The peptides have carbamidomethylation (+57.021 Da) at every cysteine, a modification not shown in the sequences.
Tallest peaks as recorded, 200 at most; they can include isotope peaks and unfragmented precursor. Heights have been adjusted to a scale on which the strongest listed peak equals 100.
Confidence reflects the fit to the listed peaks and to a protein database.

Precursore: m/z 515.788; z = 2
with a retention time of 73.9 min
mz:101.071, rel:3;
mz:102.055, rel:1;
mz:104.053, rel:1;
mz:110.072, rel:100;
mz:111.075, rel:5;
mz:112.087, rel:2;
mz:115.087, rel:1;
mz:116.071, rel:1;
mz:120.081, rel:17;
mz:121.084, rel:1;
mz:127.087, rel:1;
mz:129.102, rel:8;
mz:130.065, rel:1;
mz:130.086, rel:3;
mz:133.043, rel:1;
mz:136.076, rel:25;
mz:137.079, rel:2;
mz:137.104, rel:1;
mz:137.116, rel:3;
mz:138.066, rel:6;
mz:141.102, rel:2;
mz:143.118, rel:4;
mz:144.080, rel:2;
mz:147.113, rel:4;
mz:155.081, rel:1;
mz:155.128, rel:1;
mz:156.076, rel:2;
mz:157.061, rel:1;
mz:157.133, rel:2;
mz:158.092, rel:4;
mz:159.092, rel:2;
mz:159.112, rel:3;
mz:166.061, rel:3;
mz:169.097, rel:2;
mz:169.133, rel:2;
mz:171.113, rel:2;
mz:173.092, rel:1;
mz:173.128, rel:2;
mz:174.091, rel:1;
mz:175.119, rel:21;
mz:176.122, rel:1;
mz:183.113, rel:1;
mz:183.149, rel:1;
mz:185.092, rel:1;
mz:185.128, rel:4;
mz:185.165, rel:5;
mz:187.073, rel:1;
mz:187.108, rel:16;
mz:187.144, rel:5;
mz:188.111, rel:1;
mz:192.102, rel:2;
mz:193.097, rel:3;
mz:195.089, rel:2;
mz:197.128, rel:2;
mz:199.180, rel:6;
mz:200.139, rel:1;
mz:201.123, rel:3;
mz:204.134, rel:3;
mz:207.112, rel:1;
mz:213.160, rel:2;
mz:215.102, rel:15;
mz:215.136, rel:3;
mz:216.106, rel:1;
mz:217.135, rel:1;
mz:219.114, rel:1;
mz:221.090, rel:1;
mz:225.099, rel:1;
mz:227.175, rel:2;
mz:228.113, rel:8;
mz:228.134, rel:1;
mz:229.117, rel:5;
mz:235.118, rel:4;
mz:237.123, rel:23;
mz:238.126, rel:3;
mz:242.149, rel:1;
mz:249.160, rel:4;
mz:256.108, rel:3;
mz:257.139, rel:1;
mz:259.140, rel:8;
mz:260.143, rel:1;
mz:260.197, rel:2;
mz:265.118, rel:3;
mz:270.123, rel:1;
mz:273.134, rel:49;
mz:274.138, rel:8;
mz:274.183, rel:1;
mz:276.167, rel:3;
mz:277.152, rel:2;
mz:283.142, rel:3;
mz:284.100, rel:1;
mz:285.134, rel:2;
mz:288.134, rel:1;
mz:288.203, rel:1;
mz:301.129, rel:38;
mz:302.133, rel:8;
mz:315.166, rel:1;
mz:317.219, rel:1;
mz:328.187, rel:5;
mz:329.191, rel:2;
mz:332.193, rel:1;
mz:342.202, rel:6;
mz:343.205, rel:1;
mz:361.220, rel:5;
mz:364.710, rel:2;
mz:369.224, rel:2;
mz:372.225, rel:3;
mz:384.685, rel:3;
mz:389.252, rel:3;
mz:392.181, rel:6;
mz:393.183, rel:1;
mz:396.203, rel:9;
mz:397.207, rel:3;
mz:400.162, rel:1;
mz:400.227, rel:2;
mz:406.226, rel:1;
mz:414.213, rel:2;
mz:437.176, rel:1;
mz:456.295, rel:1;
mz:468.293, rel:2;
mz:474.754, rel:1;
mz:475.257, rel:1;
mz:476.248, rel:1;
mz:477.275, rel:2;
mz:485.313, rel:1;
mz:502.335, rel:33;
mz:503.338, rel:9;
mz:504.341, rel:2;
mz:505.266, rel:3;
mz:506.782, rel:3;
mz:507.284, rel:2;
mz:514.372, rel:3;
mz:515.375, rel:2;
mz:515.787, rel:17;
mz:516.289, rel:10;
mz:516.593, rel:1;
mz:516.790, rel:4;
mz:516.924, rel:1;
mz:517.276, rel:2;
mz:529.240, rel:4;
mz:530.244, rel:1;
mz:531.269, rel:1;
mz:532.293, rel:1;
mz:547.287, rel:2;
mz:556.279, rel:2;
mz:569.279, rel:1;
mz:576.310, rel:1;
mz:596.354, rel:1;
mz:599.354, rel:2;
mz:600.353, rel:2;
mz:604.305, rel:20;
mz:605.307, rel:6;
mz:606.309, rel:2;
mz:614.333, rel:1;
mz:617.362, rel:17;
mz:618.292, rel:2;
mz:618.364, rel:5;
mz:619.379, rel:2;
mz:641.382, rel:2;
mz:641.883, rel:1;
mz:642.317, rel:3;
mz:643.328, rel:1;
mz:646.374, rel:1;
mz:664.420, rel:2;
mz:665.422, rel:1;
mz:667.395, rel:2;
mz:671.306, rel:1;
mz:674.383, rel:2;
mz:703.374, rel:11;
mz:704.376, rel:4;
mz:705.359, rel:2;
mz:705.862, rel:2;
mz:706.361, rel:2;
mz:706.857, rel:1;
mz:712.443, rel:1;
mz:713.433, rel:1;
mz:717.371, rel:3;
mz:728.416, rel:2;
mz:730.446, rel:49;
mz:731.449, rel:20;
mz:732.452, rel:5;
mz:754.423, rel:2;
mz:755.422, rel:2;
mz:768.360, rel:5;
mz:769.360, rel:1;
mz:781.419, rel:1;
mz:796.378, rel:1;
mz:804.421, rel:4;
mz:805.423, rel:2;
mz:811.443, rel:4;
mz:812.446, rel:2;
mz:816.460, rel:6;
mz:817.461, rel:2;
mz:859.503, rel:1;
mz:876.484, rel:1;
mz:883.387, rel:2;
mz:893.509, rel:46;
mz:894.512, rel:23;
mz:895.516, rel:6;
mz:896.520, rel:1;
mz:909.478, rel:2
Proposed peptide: HYIN[Deamidated]LITR
ID confidence: 99%
Elemental formula: C47H75N13O13 | Calculated monoisotopic mass: 1029.5607 Da | Explained intensity: 60% | Cleavages seen: 7 of 7
Annotated peaks:
mz,ion
110.072,imm. H
111.075,imm. H isotope
112.087,imm. R-NH3
136.076,imm. Y
137.079,imm. Y isotope
158.092,y1-NH3
175.119,y1
176.122,y1 isotope
199.180,internal-LI-CO
201.123,internal-IN[Deamidated]-CO
227.175,internal-LI
229.117,internal-IN[Deamidated]
249.160,internal-YI-CO
259.140,y2-NH3
260.143,y2-NH3 isotope
273.134,a2
274.138,a2 isotope
276.167,y2
277.152,internal-YI
301.129,b2
302.133,b2 isotope
342.202,internal-IN[Deamidated]L
343.205,internal-IN[Deamidated]L isotope
372.225,y3-NH3
389.252,y3
392.181,internal-YIN[Deamidated]
393.183,internal-YIN[Deamidated] isotope
396.203,b3-H2O
397.207,b3-H2O isotope
414.213,b3
485.313,y4-NH3
502.335,y4
503.338,y4 isotope
504.341,y4 2nd isotope
505.266,internal-YIN[Deamidated]L
506.782,prec-H2O 2+
507.284,prec-H2O 2+ isotope
515.787,prec 2+
516.289,prec 2+ isotope
516.790,prec 2+ 2nd isotope
529.240,b4
530.244,b4 isotope
599.354,y5-H2O
617.362,y5
618.364,y5 isotope
730.446,y6
731.449,y6 isotope
732.452,y6 2nd isotope
876.484,y7-NH3
893.509,y7
894.512,y7 isotope
895.516,y7 2nd isotope
896.520,y7 3rd isotope

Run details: The biological material was derived from Homo sapiens. Recorded for this sample: material: prostate tissue, FFPE radical prostatectomy; extract: whole cell protein extract, FASP digest; method: super-SILAC spike-in, SAX fractionation, Q Exactive. Proteins were digested with trypsin. Which fragmentation method? HCD.